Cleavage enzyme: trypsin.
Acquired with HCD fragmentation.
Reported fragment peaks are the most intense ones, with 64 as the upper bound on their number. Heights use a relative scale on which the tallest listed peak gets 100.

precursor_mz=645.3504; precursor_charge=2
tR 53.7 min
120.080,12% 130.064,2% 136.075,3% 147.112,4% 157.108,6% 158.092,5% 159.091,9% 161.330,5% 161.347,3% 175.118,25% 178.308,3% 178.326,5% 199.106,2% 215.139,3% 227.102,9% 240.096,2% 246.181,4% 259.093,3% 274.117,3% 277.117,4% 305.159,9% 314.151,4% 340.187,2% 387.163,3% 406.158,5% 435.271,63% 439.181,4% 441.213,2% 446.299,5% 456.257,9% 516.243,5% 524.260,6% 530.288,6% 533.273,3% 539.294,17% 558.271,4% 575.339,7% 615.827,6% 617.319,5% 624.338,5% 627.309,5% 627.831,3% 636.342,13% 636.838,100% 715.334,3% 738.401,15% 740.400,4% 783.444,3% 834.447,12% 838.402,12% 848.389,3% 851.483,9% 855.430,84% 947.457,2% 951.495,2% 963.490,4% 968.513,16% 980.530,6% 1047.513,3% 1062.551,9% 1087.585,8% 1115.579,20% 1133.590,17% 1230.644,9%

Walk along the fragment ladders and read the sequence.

Converting the precursor at m/z 645.3504 (2+) to neutral mass gives 1288.686 Da.

Starting from water plus a proton (19.018), the y series reads from the C-terminus:
y1 175.118: +156.100 = R
y3 435.271: +260.153 = a gap consistent with F + L/I
y? 834.447: +399.176 = a gap that this step does not resolve
y? 963.490: +129.043 = E
y? 1062.551: +99.061 = V
y? 1133.590: +71.039 = A
Spacing between the final y ion and MH+: 156.10 = R

The b ladder begins at 1.007 (a proton) and is read from the N-terminus:
b? 456.257: +455.250 = a gap that this step does not resolve
b? 627.309: +171.052 = a gap consistent with G + N
b? 740.400: +113.091 = L/I
b? 855.430: +115.030 = D
b? 968.513: +113.083 = L/I
b? 1115.579: +147.066 = F
From the last b ion up to MH+ less water: 156.10 = R

What the steps support is RAVE[171.052]LDLFR; they leave the rest open. L is written for L/I.

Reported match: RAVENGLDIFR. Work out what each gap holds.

- NG: calculated 171.064, observed 171.052
Peptide mass: 1288.689 Da (calculated).

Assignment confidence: confident, 99%
Annotated peaks: 175.118 [y1]; 435.271 [y3]; 834.447 [y7]; 963.490 [y8]; 1062.551 [y9]; 1133.590 [y10]; 456.257 [b4]; 627.309 [b6]; 740.400 [b7]; 855.430 [b8]; 968.513 [b9]; 1115.579 [b10]; 157.108 [y1-H2O]; 158.092 [y1-NH3]; 305.159 [y2-NH3]; 533.273 [y4-NH3]; 838.402 [b8-NH3]; 951.495 [b9-NH3]; 1087.585 [a10]; 636.342 [parent-H2O(2+)]; 636.838 [parent-NH3(2+)]; 120.080 [F immonium]